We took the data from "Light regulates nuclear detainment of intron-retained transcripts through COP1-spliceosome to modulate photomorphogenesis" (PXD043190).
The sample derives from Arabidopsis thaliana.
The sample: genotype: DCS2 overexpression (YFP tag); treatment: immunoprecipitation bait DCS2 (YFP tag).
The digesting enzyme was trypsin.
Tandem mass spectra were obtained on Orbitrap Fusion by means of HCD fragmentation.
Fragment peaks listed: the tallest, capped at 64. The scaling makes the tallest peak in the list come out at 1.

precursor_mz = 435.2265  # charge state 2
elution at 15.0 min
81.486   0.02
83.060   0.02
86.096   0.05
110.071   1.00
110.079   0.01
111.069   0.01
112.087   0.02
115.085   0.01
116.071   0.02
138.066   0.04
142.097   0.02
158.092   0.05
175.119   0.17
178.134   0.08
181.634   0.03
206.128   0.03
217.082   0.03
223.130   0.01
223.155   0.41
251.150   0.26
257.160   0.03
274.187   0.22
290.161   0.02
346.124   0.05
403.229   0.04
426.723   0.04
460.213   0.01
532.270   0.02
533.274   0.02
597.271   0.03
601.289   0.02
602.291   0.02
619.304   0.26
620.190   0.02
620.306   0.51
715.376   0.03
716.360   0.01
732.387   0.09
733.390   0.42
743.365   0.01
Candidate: HLSEEVR
How sure: confident
Alternatives: none in contention
Modifications: none | Elemental formula: C36H60N12O13 | Monoisotopic mass: 868.4403 Da | Precursor error: -2.1 ppm | Explained intensity: 65% | Cleavages seen: 6 of 6 | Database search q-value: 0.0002 | Measured neutral mass: 868.438 Da | Specificity: one end was not made by the enzyme
Fragment annotation: 110.071 = immonium H, 223.155 = a2, 619.304 = y5, 251.150 = b2, 274.187 = y2, 175.119 = y1, 732.387 = y6, 346.124 = int. SEE, 86.096 = immonium L/I, 158.092 = y1-NH3, 403.229 = y3, 257.160 = y2-NH3, 217.082 = int. SE, 532.270 = y4, 112.087 = immonium R-NH3, 601.289 = y5-H2O